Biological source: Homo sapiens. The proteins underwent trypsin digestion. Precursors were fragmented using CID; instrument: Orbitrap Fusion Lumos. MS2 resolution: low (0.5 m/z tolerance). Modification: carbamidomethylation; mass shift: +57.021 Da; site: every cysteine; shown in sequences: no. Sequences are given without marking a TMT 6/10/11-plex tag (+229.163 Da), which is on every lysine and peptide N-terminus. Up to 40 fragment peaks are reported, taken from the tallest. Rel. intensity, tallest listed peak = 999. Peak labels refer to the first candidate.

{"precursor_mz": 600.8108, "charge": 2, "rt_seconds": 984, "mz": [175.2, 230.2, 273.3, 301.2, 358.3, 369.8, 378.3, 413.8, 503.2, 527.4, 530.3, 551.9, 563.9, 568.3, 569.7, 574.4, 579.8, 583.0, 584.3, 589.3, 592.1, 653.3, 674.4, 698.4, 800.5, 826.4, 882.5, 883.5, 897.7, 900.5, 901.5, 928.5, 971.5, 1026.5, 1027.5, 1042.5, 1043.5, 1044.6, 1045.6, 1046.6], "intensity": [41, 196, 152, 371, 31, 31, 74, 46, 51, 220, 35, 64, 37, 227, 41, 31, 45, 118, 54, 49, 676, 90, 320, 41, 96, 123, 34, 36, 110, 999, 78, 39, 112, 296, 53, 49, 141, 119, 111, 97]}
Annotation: 175.2 (y1 +R), 503.2 (y5), 674.4 (y7 +GN), 900.5 (y9 +PE), 301.2 (b1 +A), 527.4 (b3 +PE), 584.3 (b4 +G), 698.4 (b5 +N), 826.4 (b7 +GA), 897.7 (b8 +A), 1026.5 (b9 +E), 358.3 (y3-NH3), 882.5 (y9-H2O), 883.5 (y9-NH3), 273.3 (a1), 592.1 (parent-H2O^2+), 901.5 (y9 iso1), 1027.5 (b9 iso1)
Leading candidate: APEGNGAAER (confidence 0.99)
Mods: only the fixed ones
Chemical formula: C46[13C]4H82N15[15N]O18
Intensity explained: 67%
Cleavages seen: 7 of 9
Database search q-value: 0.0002
Protein: 2-oxoglutarate and iron-dependent oxygenase domain-containing protein 3 (OGFOD3, Q6PK18)
Organism: Homo sapiens
Neutral mass: 1199.607 Da